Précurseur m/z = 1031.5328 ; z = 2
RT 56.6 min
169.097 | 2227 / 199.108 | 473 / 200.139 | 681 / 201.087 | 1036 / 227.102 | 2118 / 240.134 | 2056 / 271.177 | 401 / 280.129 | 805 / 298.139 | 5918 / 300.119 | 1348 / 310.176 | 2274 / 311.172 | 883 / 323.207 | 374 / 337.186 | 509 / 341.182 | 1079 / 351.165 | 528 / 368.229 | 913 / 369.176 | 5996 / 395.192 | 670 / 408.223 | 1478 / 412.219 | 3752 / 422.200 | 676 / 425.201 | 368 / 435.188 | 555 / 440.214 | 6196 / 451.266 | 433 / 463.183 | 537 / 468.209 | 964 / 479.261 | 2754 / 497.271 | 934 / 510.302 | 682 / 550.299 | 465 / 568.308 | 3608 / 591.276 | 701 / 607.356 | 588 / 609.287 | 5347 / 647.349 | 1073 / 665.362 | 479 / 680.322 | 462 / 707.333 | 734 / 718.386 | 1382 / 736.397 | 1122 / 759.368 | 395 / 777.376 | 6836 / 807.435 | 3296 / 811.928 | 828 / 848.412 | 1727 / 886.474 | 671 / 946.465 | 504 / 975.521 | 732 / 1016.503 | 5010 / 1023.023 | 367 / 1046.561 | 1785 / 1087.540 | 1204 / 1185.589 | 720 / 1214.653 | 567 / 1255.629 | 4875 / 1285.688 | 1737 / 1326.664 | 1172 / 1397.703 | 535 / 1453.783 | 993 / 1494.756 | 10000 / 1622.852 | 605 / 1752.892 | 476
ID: APEAAKPAAPAAPAAPAPSDYK, near certain, 99%
Share of listed intensity explained: 95%
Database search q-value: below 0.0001
From protein: Uncharacterized protein (SPO2231, Q5LR98)
Organism: Ruegeria pomeroyi
Observed mass: 2061.051 Da
Order taken from the database: A1-P2, P10-A11, P13-A14, P18-S19, Y21-K22
Peak annotations: 310.176 = y2 | 425.201 = y3 | 609.287 = y5 | 680.322 = y6 | 777.376 = y7 | 848.412 = y8 | 1016.503 = y10 | 1087.540 = y11 | 1255.629 = y13 | 1326.664 = y14 | 1397.703 = y15 | 1494.756 = y16 | 1622.852 = y17 | 811.928 = y17^2+ | 169.097 = b2 | 298.139 = b3 | 369.176 = b4 | 440.214 = b5 | 568.308 = b6 | 665.362 = b7 | 736.397 = b8 | 807.435 = b9 | 975.521 = b11 | 1046.561 = b12 | 1214.653 = b14 | 1285.688 = b15 | 1453.783 = b17 | 1752.892 = b20 | 591.276 = y5-H2O | 759.368 = y7-H2O | 280.129 = b3-H2O | 351.165 = b4-H2O | 422.200 = b5-H2O | 550.299 = b6-H2O | 647.349 = b7-H2O | 718.386 = b8-H2O | 886.474 = b10-H2O | 479.261 = b11-H2O^2+ | 341.182 = a4 | 412.219 = a5 | 1023.023 = p-NH3^2+ | 199.108 = internal PE-CO | 200.139 = internal AK | 201.087 = internal EA | 227.102 = internal PE | 240.134 = internal PAA | 271.177 = internal AAK | 300.119 = internal PSD | 311.172 = internal AAPA | 337.186 = internal PAAP | 368.229 = internal AAKP | 408.223 = internal PAAPA | 463.183 = internal PSDY | 468.209 = internal PAPSD | 497.271 = internal PEAAK

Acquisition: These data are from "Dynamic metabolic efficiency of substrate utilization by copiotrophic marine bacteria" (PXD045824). The study covers Alteromonas macleodii and Ruegeria pomeroyi DSS-3. Sample conditions: strain: DSS-3; material: cells; medium: acetate. The protein sample was treated with trypsin for digestion. Instrument | Orbitrap Fusion.